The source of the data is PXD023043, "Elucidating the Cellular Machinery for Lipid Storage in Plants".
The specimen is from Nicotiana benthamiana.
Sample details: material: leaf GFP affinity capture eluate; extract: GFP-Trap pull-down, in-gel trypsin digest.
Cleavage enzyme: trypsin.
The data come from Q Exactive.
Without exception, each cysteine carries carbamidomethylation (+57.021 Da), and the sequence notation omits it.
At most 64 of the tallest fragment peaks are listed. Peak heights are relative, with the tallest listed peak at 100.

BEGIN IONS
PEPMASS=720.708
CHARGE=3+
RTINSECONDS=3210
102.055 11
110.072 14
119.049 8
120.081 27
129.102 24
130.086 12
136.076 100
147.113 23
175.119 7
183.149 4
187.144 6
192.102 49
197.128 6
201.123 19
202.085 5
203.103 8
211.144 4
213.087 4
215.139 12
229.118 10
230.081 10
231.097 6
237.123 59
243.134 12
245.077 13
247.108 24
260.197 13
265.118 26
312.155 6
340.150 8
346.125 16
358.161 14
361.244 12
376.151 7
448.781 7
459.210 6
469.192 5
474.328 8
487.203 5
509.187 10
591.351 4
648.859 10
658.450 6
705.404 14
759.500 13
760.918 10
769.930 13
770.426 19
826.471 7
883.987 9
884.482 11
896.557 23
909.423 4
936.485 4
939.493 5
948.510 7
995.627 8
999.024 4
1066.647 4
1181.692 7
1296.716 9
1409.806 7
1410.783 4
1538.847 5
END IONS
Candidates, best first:
1. YTEDIELDDAVHTAILTLK [99%]
Calculated mass: 2159.0998 Da
Bond coverage: 16 of 18
Observed mass: 2159.102 Da
Order taken from the database: D9-A10, A14-I15
Assigned peaks: 102.055 = imm E, 110.072 = imm H, 129.102 = y1-H2O, 130.086 = y1-NH3, 136.076 = imm Y, 147.113 = y1, 187.144 = int(LT-CO), 197.128 = int(LT-H2O), 201.123 = int(DI-CO), 203.103 = int(TE-CO), 213.087 = int(TE-H2O), 215.139 = int(LT), 229.118 = int(DI), 231.097 = int(TE), 237.123 = a2, 243.134 = int(IE), 245.077 = int(ED), 247.108 = b2-H2O, 260.197 = y2, 265.118 = b2, 340.150 = int(EDI-H2O), 346.125 = int(TED), 358.161 = int(EDI), 361.244 = y3, 376.151 = b3-H2O, 448.781 = y8²⁺, 459.210 = int(TEDI), 474.328 = y4, 487.203 = int(EDIE), 509.187 = b4, 591.351 = y11²⁺, 648.859 = y12²⁺, 658.450 = y6, 705.404 = y13²⁺, 759.500 = y7, 760.918 = y14-H2O²⁺, 769.930 = y14²⁺, 770.426 = y14²⁺ M+1, 826.471 = y15²⁺, 883.987 = y16²⁺, 884.482 = y16²⁺ M+1, 896.557 = y8, 939.493 = y17-H2O²⁺, 948.510 = y17²⁺, 995.627 = y9, 999.024 = y18²⁺, 1181.692 = y11, 1296.716 = y12, 1409.806 = y13, 1538.847 = y14